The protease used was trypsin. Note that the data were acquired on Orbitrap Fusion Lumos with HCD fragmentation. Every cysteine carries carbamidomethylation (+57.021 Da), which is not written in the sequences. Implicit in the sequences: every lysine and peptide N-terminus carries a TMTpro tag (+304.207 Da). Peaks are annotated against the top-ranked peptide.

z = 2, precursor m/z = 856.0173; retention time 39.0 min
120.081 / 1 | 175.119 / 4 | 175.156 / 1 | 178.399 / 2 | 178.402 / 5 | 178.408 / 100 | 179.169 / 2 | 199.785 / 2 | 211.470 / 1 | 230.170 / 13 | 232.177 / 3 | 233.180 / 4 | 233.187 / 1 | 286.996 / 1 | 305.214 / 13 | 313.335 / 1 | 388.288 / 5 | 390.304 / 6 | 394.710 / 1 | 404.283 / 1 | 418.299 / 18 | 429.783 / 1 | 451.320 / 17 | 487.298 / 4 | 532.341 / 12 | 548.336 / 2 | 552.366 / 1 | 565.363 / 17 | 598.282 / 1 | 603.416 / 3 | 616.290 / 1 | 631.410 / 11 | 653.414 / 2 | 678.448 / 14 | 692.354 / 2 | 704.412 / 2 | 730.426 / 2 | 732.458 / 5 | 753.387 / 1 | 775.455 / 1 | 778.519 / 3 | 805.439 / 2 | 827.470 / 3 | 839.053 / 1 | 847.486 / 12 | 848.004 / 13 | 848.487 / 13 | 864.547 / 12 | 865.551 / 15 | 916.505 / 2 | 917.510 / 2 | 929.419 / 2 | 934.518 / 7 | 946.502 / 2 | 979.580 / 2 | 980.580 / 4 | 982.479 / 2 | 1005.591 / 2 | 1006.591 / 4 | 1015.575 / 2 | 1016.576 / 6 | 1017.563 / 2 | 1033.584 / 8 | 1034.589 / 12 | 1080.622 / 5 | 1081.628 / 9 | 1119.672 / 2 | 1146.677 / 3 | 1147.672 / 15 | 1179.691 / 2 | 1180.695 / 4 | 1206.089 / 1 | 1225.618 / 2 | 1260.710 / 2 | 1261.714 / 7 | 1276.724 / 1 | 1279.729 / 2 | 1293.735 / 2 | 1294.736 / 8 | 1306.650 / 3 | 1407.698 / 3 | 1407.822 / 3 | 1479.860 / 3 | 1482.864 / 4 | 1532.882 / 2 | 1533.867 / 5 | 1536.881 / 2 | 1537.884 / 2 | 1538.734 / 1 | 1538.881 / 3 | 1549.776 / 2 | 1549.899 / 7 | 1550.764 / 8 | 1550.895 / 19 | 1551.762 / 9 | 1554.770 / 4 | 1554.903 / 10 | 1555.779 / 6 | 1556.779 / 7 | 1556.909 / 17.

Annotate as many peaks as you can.
ion	m/z
y1	451.320
y2	565.363
y3	678.448
y5	864.547
y6	979.580
y7	1080.622
y8	1179.691
y9	1293.735
b1	418.299
b2	532.341
b3	631.410
b4	732.458
b5	847.486
b6	934.518
b7	1033.584
b8	1146.677
b9	1260.710
y2-NH3	548.336
b6-H2O	916.505
b7-H2O	1015.575
a1	390.304
a3	603.416
a7	1005.591
tag ion	305.214
b6-H2O isotope	917.510

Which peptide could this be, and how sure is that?
1. LNVTDSVINK, almost certain, 99%